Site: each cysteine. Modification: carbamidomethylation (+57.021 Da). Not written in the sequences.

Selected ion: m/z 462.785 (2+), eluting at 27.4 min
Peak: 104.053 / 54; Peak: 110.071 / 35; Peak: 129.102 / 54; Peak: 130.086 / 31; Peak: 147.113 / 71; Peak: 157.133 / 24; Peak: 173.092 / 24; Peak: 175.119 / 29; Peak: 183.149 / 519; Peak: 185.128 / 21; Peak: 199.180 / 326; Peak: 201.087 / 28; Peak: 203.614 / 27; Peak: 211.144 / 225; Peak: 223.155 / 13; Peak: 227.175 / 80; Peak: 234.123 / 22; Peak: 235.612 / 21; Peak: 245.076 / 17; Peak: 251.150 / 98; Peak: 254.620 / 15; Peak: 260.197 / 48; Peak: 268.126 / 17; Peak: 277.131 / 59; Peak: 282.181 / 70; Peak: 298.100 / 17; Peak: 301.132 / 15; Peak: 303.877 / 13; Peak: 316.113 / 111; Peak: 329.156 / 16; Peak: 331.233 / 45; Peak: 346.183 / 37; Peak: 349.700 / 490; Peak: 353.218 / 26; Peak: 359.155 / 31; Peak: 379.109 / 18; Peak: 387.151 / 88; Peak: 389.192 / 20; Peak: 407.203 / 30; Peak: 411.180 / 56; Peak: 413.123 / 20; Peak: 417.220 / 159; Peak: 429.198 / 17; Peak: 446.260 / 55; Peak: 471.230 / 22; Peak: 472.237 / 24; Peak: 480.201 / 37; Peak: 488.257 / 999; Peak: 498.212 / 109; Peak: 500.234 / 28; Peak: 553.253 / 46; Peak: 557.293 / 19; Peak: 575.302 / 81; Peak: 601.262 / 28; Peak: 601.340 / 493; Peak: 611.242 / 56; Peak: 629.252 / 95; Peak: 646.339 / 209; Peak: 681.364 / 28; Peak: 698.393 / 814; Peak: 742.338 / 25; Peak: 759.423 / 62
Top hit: LLPLAANGR
Confidence: 99%
Competing matches: -
Mods: none | Chemical formula: C41H73N13O11 | Theoretical neutral mass: 923.5553 Da | Taxon: Homo sapiens | Precursor neutral mass: 923.555 Da | Order taken from the database: N7-G8
Identified fragments: 157.133 int(LA-CO); 175.119 y1; 183.149 int(LP-CO); 185.128 int(LA); 199.180 a2; 211.144 int(LP); 227.175 b2; 282.181 int(PLA); 329.156 y3-NH3; 346.183 y3; 349.700 y7 2+; 353.218 int(PLAA); 417.220 y4; 471.230 y5-NH3; 488.257 y5; 601.340 y6; 681.364 y7-NH3; 698.393 y7
Further peaks fit a co-eluting peptide: LHCSMLAEDAIK, charge 3, m/z 463.23; its peaks: 147.113 y1; 251.150 b2; 260.197 y2; 331.233 y3; 411.180 b3; 446.260 y4; 498.212 b4; 575.302 y5; 629.252 b5; 646.339 y6; 742.338 b6; 759.423 y7

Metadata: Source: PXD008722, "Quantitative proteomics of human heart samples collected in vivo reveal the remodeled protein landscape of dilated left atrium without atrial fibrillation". In terms of species, the sample is from Homo sapiens. Experimental condition: material: right atrium biopsy; clinical group: mitral valve regurgitation; fraction: 6. Cleaved with trypsin. Recorded with HCD fragmentation (instrument: Q Exactive).